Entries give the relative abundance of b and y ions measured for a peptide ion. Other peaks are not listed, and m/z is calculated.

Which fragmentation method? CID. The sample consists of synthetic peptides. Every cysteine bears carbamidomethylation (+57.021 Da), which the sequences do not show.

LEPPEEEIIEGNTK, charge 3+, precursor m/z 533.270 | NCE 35
243.134	87	b2
331.179	4	y6^2
387.721	9	y7^2
419.225	13	y4
516.764	13	y9^2
548.267	13	y5
629.812	9	y11^2
661.352	17	y6
678.338	100	y12^2
695.325	9	b6
824.367	22	b7
937.451	22	b8

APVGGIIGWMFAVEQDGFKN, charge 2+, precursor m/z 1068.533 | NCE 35
325.187	2	b4
382.208	4	b5
408.224	4	y3
465.246	28	y4
495.293	40	b6
577.777	5	y10^2
580.273	44	y5
608.377	52	b7
665.398	20	b8
708.331	17	y6
736.337	2	y12^2
764.848	1	y13^2
821.390	10	y14^2
837.374	100	y7
851.477	48	b9
877.932	4	y15^2
906.443	4	y16^2
934.954	8	y17^2
936.442	57	y8
982.518	60	b10
984.488	6	y18^2
1002.506	4	b19^2
1007.479	71	y9
1033.014	15	y19^2

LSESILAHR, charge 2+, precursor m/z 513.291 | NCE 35
175.119	10	y1
201.123	9	b2
248.653	2	y4^2
305.195	2	y5^2
312.178	37	y2
330.166	3	b3
348.711	8	y6^2
383.215	62	y3
413.233	39	y7^2
417.198	13	b4
426.235	5	b8^2
456.749	60	y8^2
496.299	100	y4
530.282	8	b5
609.383	27	y5
643.366	5	b6
696.415	52	y6
714.403	3	b7
825.458	30	y7
851.462	15	b8
912.490	10	y8

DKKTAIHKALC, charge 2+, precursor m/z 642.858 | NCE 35
244.129	7	b2
292.133	12	y2
363.170	3	y3
372.224	7	b3
397.730	2	b7^2
457.250	2	y8^2
461.777	5	b8^2
473.272	6	b4
491.265	28	y4
497.296	10	b9^2
521.297	41	y9^2
544.309	22	b5
553.838	93	b10^2
585.345	100	y10^2
628.324	51	y5
657.393	19	b6
741.408	21	y6
794.452	23	b7
812.445	25	y7
913.492	52	y8
922.547	20	b8
993.584	14	b9
1041.587	21	y9
1106.668	18	b10